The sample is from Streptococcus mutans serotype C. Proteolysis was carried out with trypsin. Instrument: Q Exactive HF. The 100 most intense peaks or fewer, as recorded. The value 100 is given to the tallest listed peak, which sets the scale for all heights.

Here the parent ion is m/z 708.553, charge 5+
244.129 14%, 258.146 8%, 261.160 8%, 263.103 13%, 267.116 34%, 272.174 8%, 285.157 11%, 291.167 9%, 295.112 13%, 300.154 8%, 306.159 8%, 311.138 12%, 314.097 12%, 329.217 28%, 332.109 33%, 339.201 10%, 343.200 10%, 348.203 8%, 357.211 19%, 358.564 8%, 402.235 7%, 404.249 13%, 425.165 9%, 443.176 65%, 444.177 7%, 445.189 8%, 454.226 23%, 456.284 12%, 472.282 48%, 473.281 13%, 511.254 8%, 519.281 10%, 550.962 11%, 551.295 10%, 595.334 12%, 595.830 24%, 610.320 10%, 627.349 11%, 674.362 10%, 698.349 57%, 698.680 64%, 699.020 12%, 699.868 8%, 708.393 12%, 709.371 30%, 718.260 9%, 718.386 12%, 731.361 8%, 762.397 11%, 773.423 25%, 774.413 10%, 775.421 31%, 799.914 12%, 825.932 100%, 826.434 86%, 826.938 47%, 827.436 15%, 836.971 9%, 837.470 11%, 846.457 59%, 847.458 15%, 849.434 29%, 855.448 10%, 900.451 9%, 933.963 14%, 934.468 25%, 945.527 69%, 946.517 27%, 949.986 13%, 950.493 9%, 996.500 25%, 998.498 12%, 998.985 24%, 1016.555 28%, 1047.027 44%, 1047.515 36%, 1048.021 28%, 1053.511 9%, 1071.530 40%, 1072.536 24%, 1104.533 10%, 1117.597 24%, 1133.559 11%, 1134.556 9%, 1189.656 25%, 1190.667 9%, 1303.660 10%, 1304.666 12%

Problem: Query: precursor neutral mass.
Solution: 3537.729 Da, found by subtracting 1.00728 from the m/z and multiplying the difference by 5.

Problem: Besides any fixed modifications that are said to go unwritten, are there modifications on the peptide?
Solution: None to report.

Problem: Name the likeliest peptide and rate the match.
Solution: LSGVVNGIDTDLFDPETDPHLAVHFSKDDLSGK (confident, 99%)

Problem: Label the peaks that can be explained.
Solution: 244.129 internal SGV, 258.146 b3, 285.157 internal NGI, 291.167 y3, 314.097 internal DTD-H2O, 329.217 a4, 332.109 internal DTD, 339.201 b4-H2O, 343.200 internal SGVV, 348.203 internal PHL, 357.211 b4, 404.249 y4, 443.176 internal DPET, 444.177 internal DPET M+1, 456.284 b5, 519.281 y5, 550.962 y15+++, 551.295 y15+++ M+1, 610.320 b7-NH3, 627.349 b7, 698.349 y19+++, 698.680 y19+++ M+1, 699.020 y19+++ M+2, 699.868 y13-H2O++, 762.397 y7, 825.932 y15++, 826.434 y15++ M+1, 826.938 y15++ M+2, 827.436 y15++ M+3, 849.434 y8, 855.448 b9, 933.963 y17++, 934.468 y17++ M+1, 996.500 y9, 998.498 y18++, 1047.027 y19++, 1053.511 b11-H2O, 1071.530 b11, 1072.536 b11 M+1, 1104.533 y20++, 1133.559 y10, 1134.556 y10 M+1, 1303.660 y12, 1304.666 y12 M+1
Further peaks fit a co-eluting peptide: GIETAVATAVDELK/2 at m/z 708.88, with 300.154 b3, 775.421 y7, 846.457 y8, 945.527 y9